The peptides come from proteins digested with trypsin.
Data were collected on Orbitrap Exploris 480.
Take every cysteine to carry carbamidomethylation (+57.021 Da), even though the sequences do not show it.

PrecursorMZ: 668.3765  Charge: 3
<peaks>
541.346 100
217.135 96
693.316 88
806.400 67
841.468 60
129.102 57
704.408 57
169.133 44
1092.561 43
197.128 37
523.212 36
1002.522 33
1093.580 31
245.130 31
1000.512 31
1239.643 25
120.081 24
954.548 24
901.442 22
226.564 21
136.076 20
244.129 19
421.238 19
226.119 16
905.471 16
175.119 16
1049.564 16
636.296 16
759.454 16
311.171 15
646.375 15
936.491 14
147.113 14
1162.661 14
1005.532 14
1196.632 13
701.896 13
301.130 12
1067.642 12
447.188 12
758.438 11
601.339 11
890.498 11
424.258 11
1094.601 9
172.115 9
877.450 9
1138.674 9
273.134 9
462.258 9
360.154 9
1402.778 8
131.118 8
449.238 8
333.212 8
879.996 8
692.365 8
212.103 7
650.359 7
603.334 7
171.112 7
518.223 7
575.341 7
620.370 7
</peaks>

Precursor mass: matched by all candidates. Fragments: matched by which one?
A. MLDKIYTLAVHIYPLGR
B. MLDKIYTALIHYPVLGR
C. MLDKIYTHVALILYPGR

Answer: B (MLDKIYTALIHYPVLGR).

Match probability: 99%
Peaks accounted for:
  136.076 Y immonium
  175.119 y1
  217.135 a2
  245.130 b2
  360.154 b3
  421.238 y7²⁺
  449.238 int. IYTA
  541.346 y5
  601.339 b5
  620.370 y11²⁺
  650.359 b11²⁺
  701.896 y12²⁺
  704.408 y6
  758.438 y13²⁺
  841.468 y7
  879.996 y15²⁺
  936.491 b8
  954.548 y8
  1049.564 b9
  1067.642 y9
  1138.674 y10
  1162.661 b10
  1402.778 y12